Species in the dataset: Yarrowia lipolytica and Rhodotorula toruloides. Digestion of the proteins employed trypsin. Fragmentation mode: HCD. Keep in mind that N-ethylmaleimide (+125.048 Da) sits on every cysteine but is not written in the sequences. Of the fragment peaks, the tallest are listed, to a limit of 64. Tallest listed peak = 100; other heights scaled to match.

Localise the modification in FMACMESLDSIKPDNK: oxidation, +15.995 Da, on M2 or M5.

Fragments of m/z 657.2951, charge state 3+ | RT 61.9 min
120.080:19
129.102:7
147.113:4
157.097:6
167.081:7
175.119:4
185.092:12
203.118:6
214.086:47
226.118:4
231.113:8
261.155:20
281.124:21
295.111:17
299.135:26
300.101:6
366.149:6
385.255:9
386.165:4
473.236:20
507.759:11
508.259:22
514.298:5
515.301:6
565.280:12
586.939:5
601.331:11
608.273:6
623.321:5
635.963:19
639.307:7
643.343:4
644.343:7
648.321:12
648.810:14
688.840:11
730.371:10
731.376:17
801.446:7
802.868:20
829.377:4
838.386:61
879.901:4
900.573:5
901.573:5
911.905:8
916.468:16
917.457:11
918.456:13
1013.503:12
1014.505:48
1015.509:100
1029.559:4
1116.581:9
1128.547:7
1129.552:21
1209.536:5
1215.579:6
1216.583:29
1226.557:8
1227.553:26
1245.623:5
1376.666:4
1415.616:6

The ions b2 at 295.111, y13^2 at 802.868 and y14^2 at 838.386 fit M2 and not M5. The modification lies on M2, hence FM[Oxidation]ACMESLDSIKPDNK.

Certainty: 99%
Annotated peaks: y1 = 147.113 | y2 = 261.155 | y4 = 473.236 | y5 = 601.331 | y7 = 801.446 | y8 = 916.468 | y9 = 1029.559 | y10 = 1116.581 | y11 = 1245.623 | y11^2 = 623.321 | y12 = 1376.666 | y12^2 = 688.840 | y13^2 = 802.868 | y14^2 = 838.386 | y15^2 = 911.905 | y15^3 = 608.273 | b2 = 295.111 | b3 = 366.149 | y1-H2O = 129.102 | y14-H2O^2 = 829.377 | y15-CH4SO^2 = 879.901 | b2-CH4SO = 231.113 | precursor-CH4SO^3 = 635.963 | immonium F = 120.080